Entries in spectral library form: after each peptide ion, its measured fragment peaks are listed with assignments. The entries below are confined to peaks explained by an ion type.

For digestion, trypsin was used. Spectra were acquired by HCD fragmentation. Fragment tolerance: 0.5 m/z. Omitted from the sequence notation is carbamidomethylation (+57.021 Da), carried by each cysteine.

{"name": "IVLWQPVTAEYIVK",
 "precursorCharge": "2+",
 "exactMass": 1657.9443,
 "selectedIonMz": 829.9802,
 "ions": [[147.03, 6, "y1"], [159.07, 50, "imm W"], [185.11, 58, "a2"], [213.13, 100, "b2"], [246.18, 15, "y2"], [298.09, 33, "a3"], [326.21, 37, "b3"], [341.23, 6, "y3-H2O"], [359.28, 6, "y3"], [462.20, 7, "y8 2+"], [512.30, 9, "b4"], [522.27, 22, "y4"], [523.29, 6, "y4 isotope"], [565.27, 6, "y10-H2O 2+"], [633.30, 13, "y5-H2O"], [640.28, 8, "b5"], [651.36, 9, "y5"], [722.34, 12, "y6"], [823.40, 19, "y7"], [1019.55, 96, "y9"], [1020.54, 36, "y9 isotope"], [1129.53, 15, "y10-H2O"], [1130.54, 33, "y10-NH3"], [1131.58, 10, "y10-NH3 isotope"], [1147.51, 7, "y10"], [1333.58, 9, "y11"]]}
Reliability: 0.99

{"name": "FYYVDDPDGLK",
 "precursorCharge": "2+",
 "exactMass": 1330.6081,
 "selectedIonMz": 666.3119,
 "ions": [[129.10, 5, "y1-H2O"], [136.07, 100, "imm Y"], [243.09, 6, "y2-NH3"], [283.08, 75, "a2"], [311.06, 13, "b2"], [317.23, 17, "y3"], [432.11, 6, "y4"], [529.26, 69, "y5"], [530.16, 5, "y5 isotope"], [644.27, 19, "y6"], [645.25, 8, "y6 isotope"], [759.30, 18, "y7"], [760.29, 5, "y7 isotope"], [858.35, 17, "y8"], [859.35, 6, "y8 isotope"], [1021.42, 26, "y9"], [1022.43, 9, "y9 isotope"]]}
Reliability: 0.98

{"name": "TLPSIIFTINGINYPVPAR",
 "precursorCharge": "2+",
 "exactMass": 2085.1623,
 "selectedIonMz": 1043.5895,
 "ions": [[174.96, 47, "y1"], [539.19, 100, "y5"], [625.11, 31, "b6"], [986.42, 66, "y9"], [1083.27, 32, "y10-NH3 or b10-NH3"], [1100.47, 55, "y10"], [1213.58, 57, "y11"], [1314.55, 94, "y12"], [1315.60, 35, "y12 isotope"], [1461.74, 84, "y13"], [1462.75, 72, "y13 isotope"], [1574.84, 58, "y14"]]}
Reliability: 0.99